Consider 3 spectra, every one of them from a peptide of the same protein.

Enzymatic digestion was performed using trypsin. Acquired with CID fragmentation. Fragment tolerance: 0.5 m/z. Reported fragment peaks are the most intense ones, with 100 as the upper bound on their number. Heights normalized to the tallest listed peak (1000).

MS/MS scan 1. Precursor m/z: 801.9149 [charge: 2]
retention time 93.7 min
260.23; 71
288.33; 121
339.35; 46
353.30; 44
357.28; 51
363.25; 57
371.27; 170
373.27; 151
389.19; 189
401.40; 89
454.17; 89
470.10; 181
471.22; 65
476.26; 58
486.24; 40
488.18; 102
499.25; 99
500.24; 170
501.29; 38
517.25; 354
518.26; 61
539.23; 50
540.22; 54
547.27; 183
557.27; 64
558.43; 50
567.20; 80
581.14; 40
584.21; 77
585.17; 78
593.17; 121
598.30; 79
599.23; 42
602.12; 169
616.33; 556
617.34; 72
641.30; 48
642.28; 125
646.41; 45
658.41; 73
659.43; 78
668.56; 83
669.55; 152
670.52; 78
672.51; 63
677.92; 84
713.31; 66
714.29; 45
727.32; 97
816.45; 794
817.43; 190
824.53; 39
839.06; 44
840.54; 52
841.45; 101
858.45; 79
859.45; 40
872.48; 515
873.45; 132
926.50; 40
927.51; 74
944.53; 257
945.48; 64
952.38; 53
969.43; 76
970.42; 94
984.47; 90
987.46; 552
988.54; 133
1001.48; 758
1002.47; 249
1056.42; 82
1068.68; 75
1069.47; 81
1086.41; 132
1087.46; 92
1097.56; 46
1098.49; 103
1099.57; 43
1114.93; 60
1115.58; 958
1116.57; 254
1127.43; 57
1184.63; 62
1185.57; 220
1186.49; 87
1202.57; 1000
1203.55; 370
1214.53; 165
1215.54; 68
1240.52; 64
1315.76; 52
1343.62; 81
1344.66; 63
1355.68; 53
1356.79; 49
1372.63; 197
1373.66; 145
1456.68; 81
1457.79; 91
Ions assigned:
y3 +ELK 389.19
y4 +Q 517.25
y5 +V 616.33
y7 +AE 816.45
y8 +Q 944.53
y9 +G 1001.48
y10 +N 1115.58
y11 +S 1202.57
y12²⁺ +L 658.41
y13 +G 1372.63
b5 488.18
b9 858.45
b10 +E 987.46
b11 +V 1086.41
b12 +Q 1214.53
b13 +E 1343.62
b14 +L 1456.68
y3-H2O 371.27
y4-H2O 499.25
y4-NH3 500.24
y5-H2O 598.30
y6-H2O 727.32
y8-H2O 926.50
y8-NH3 927.51
y9-NH3 984.47
y10-H2O 1097.56
y10-NH3 1098.49
y11-H2O 1184.63
y11-NH3 1185.57
y13-NH3 1355.68
y13-H2O²⁺ 677.92
b6-H2O 584.21
b6-NH3 585.17
b7-H2O 641.30
b7-NH3 642.28
b10-H2O 969.43
b10-NH3 970.42
b11-NH3 1069.47
a4 373.27
b6 or y11²⁺ 602.12
y4 iso1 518.26
y5 iso1 617.34
y7 iso1 817.43
b9 iso1 859.45
y8 iso1 945.48
b10 iso1 988.54
y9 iso1 1002.47
b11 iso1 1087.46
y10-NH3 iso1 1099.57
y10 iso1 1116.57
y11-NH3 iso1 1186.49
y11 iso1 1203.55
b12 iso1 1215.54
b13 iso1 1344.66
y13-NH3 iso1 1356.79
y13 iso1 1373.66
b14 iso1 1457.79
Candidates, best first:
1. VMGLSNGQAEVQELK	0.99

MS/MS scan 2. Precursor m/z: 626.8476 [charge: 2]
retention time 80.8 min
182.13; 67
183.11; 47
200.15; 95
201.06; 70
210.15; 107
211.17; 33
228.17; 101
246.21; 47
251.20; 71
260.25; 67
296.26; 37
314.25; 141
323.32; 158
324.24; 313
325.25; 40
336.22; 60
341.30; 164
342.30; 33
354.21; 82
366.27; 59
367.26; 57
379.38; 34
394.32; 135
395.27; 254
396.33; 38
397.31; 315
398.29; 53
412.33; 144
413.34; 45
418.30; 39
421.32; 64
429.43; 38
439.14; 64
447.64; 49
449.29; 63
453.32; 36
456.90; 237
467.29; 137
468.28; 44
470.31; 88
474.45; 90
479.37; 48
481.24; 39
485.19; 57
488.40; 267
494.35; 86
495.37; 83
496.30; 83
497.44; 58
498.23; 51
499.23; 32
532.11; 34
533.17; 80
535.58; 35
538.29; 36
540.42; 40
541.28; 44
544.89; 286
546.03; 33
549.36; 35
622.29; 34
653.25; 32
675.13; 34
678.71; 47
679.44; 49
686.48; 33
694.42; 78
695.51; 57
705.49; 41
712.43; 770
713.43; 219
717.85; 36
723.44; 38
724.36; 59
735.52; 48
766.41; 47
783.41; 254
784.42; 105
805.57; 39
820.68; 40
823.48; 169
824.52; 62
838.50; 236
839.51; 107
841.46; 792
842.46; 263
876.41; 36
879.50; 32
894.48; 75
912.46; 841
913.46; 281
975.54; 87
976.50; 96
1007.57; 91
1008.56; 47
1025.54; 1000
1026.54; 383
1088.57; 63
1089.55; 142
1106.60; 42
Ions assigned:
y2 +LK 260.25
y3 +H 397.31
y6 +VTD 712.43
y7 +E 841.46
y8 +A 912.46
y8²⁺ 456.90
y9 +L 1025.54
b2 +QV 228.17
b3 +L 341.30
b4 +A 412.33
b5 +E 541.28
b10 1106.60
y4-H2O 494.35
y6-H2O 694.42
y7-H2O 823.48
y8-H2O 894.48
y9-H2O 1007.57
b2-H2O 210.15
b3-H2O 323.32
b3-NH3 324.24
b4-H2O 394.32
b4-NH3 395.27
b6-H2O 622.29
b7-H2O 723.44
b7-NH3 724.36
b8-H2O 838.50
b9-H2O 975.54
b9-NH3 976.50
b10-H2O 1088.57
b10-NH3 1089.55
a2 200.15
b4-NH3 iso1 396.33
y3 iso1 398.29
b4 iso1 413.34
y6 iso1 713.43
b8-H2O iso1 839.51
y7 iso1 842.46
y8 iso1 913.46
y9 iso1 1026.54
Candidates, best first:
1. QVLAEVTDHLK	0.99

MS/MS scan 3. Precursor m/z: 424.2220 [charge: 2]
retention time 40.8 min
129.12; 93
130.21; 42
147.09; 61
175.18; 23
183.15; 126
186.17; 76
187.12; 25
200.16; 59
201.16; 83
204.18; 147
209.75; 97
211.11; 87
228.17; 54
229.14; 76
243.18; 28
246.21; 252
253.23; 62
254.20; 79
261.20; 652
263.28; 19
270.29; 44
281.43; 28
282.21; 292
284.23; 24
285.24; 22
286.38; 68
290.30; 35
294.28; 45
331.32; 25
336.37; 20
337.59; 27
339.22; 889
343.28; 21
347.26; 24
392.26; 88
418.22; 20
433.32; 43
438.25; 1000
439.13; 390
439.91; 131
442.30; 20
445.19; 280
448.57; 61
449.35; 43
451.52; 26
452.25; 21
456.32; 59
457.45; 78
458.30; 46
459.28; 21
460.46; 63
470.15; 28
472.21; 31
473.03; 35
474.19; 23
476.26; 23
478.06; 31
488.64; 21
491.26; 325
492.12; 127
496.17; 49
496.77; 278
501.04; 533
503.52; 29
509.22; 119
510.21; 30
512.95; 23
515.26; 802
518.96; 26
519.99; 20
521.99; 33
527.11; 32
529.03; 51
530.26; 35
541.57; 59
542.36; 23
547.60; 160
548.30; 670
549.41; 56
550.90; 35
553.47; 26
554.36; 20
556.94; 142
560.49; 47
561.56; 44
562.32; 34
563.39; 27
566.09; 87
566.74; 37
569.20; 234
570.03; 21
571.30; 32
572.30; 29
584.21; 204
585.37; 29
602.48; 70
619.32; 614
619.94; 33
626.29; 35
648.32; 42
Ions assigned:
y1 +K 147.09
y2 +G 204.18
y3 +G 261.20
y4 +M 392.26
y5 +V 491.26
y5²⁺ 246.21
y6 +G 548.30
y7 +A 619.32
b2 +EV 229.14
b5 +AGV 456.32
y1-H2O 129.12
y2-H2O 186.17
y3-H2O 243.18
b2-H2O 211.11
b3-H2O 282.21
b4-H2O 339.22
b5-H2O 438.25
b7-H2O 626.29
a2 201.16
b5-H2O iso1 439.13
y5 iso1 492.12
y6 iso1 549.41
Candidates, best first:
1. EVAGVMGGK	0.99

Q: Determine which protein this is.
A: Alanine--tRNA ligase (alaS, P61698, Bdellovibrio bacteriovorus).

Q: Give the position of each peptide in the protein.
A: VMGLSNGQAEVQELK (487-501), QVLAEVTDHLK (818-828), EVAGVMGGK (868-876).

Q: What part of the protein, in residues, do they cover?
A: 35 of 907 amino acid residues (4%).